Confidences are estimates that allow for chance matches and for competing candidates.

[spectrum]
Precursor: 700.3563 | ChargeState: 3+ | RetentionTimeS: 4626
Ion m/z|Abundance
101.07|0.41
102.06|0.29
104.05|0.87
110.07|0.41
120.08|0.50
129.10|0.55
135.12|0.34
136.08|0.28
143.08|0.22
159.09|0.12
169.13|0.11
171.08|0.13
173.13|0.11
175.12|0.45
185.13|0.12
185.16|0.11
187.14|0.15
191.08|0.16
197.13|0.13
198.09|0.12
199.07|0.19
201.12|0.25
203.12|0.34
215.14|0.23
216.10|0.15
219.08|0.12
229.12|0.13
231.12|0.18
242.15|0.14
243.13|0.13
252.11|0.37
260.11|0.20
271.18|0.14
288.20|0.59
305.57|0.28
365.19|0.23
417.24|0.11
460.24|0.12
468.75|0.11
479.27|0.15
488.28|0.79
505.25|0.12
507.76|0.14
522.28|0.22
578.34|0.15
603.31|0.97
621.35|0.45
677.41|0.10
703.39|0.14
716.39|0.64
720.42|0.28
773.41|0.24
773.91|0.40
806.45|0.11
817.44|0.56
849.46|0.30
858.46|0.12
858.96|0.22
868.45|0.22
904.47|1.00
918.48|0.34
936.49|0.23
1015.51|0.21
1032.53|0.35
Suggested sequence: NHIR[+0.9840]VVESMQSTLDAEIR, 0.45 / NHLR[+0.9840]VVESMQSTLDAEIR, 0.45
Observed mass: 2098.047 Da
Peak identities, assuming the first:
101.07	imm. Q
102.06	imm. E
104.05	imm. M
110.07	imm. H
175.12	y1
187.14	int. TL-CO
191.08	int. SM-CO
197.13	int. TL-H2O
198.09	int. QS-H2O
201.12	int. VE-CO
215.14	int. TL
216.10	int. QS
219.08	int. SM
229.12	int. VE
243.13	int. EI
252.11	b2
260.11	int. MQ
271.18	y2-NH3
288.20	y2
365.19	b3
417.24	y3
468.75	b8++
488.28	y4
505.25	b4-NH3
507.76	y9-H2O++
522.28	b4
603.31	y5
621.35	b5
703.39	b6-NH3
716.39	y6
720.42	b6
817.44	y7
849.46	b7
904.47	y8
918.48	b8-H2O
936.49	b8
1015.51	y9-NH3
1032.53	y9

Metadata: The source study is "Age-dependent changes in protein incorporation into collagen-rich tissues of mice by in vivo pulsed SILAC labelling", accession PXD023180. The sample material stems from Mus musculus. Sample details: treatment: pulsed SILAC heavy lysine diet. Proteins were cut into peptides with trypsin. Fragmented using HCD.